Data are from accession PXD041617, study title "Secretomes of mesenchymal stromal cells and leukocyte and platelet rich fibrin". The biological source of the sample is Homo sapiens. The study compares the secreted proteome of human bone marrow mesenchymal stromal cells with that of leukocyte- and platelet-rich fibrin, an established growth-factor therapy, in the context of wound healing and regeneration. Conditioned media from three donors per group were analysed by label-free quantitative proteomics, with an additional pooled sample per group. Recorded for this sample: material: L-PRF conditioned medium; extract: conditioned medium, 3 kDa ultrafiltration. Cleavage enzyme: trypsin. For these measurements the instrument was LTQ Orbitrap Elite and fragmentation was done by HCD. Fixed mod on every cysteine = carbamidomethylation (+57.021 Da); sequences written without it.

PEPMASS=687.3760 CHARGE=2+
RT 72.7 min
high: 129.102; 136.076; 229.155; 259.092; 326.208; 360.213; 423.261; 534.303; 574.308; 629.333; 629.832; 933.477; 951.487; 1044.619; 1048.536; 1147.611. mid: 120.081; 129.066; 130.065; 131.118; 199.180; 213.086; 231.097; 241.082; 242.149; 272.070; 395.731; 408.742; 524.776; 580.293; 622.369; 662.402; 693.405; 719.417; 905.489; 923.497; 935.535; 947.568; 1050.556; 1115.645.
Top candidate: EEAPSLRPAPPPI
Assignment confidence: 0.99
Other possibilities: nothing close
Modified residues: none | Formula: C62H100N16O19 | Precursor mass error: +1.7 ppm | Explained intensity: 48% | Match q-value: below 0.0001 | Source protein: Fibrinogen beta chain (FGB, P02675) | Position in protein: 54-66 | Taxon: Homo sapiens | Termini: one end was not made by the enzyme | Order taken from the database: S5-A9, P12-I13
Marked peaks:
- y2, 229.155
- a2, 231.097
- b2-H2O, 241.082
- b2, 259.092
- y3, 326.208
- y4, 423.261
- b10²⁺, 524.776
- internal PSLRPA, 622.369
- a9, 923.497
- b9-H2O, 933.477
- y9, 947.568
- b9, 951.487
- y10, 1044.619
- b10, 1048.536